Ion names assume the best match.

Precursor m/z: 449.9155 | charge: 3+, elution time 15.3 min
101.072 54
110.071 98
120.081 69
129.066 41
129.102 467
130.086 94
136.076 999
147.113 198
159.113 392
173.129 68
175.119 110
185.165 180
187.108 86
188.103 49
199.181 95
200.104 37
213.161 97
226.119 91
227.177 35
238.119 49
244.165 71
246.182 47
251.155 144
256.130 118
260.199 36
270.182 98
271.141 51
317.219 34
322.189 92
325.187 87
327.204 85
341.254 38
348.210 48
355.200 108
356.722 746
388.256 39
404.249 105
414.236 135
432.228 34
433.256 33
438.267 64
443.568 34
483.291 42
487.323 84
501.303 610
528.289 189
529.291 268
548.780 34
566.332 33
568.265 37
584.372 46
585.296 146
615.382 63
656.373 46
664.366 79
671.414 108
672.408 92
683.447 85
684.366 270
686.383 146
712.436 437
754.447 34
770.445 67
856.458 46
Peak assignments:
147.113	y1
246.182	y2
317.219	y3
159.113	y3++
404.249	y4
501.303	y5
251.155	y5++
664.366	y6
271.141	b3
585.296	b6
684.366	b7
129.102	y1-H2O
130.086	y1-NH3
483.291	y5-H2O
656.373	a7
238.119	PSA-H2O internal
256.130	PSA internal
355.200	PSAV internal
414.236	VKAD internal
136.076	imm. Y
Ranking:
1) NGVKADVYPSAVK - 0.99
Modifications: none | Chemical formula: C60H98N16O19 | Calculated mass: 1346.7194 Da | Share of listed intensity explained: 49% | Bond coverage: 8 of 12 | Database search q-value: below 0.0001 | Species: Cellulophaga lytica | Stretches of unproven order: N1-V3, K4-D6

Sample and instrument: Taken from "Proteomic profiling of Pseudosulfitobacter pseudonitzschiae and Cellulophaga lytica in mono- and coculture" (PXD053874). The study's record names Cellulophaga lytica and Pseudosulfitobacter pseudonitzschiae. Digestion protease: trypsin. MS instrument: Orbitrap Exploris 480 | fragmentation: HCD.